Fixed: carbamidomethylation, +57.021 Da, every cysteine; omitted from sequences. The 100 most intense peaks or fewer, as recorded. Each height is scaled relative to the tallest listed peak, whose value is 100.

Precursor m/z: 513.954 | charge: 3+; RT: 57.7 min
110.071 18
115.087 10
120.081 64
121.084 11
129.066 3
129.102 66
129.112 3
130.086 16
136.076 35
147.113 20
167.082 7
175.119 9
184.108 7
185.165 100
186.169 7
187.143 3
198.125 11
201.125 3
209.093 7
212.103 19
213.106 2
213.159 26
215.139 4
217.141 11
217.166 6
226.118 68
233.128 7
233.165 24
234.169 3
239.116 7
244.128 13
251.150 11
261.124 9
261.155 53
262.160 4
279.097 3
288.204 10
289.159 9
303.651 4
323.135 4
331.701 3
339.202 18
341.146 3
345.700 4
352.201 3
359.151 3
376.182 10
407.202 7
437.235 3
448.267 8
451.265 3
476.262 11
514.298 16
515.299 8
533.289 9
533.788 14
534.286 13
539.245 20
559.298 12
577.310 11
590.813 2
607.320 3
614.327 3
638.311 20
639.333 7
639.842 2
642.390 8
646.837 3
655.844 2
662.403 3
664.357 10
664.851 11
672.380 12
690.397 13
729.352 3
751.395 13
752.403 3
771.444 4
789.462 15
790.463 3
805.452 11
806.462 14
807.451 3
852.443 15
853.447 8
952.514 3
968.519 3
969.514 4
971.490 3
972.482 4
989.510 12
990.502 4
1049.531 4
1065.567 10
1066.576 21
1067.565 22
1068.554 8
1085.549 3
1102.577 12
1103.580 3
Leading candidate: VLPQLHTLVYDNK, very high, 99%
PTMs: none
Molecular formula: C71H114N18O20
Matched intensity: 49%
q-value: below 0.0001
Taxon: Streptococcus mutans
Order not shown by the fragments: V1-L2, P3-Q4
Interpreted peaks:
  110.071 imm(H)
  129.102 y1-18
  130.086 y1-17
  136.076 imm(Y)
  147.113 y1
  185.165 a2
  186.169 a2 M+1
  213.159 b2
  244.128 y2-17
  261.124 y4-18^2
  261.155 y2
  262.160 y2 M+1
  339.202 int. LPQ
  359.151 y3-17
  376.182 y3
  451.265 int. HTLV
  476.262 int. PQLH
  539.245 y4
  577.310 int. PQLHT
  607.320 y10-17^2
  638.311 y5
  655.844 y11-17^2
  664.357 y11^2
  751.395 y6
  752.403 y6 M+1
  771.444 b7-18
  789.462 b7
  790.463 b7 M+1
  852.443 y7
  853.447 y7 M+1
  971.490 y8-18
  972.482 y8-17
  989.510 y8
  1085.549 y9-17
  1102.577 y9
  1103.580 y9 M+1
Probable co-eluting peptide: FLPNPYYKPELR [z=3] - y1 175.119, y2 288.204, y4 514.298, y5 642.390, y6 805.452, y7 968.519, y8 1065.567

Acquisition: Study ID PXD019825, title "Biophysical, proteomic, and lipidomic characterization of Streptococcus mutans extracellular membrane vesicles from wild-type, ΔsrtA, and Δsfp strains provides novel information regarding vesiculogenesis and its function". Source species: Streptococcus mutans serotype C. Sample conditions: material: cytoplasmic membrane; medium: Terleckyj defined medium; genotype: srtA deletion. Digest: trypsin. The instrument in this experiment was Q Exactive HF.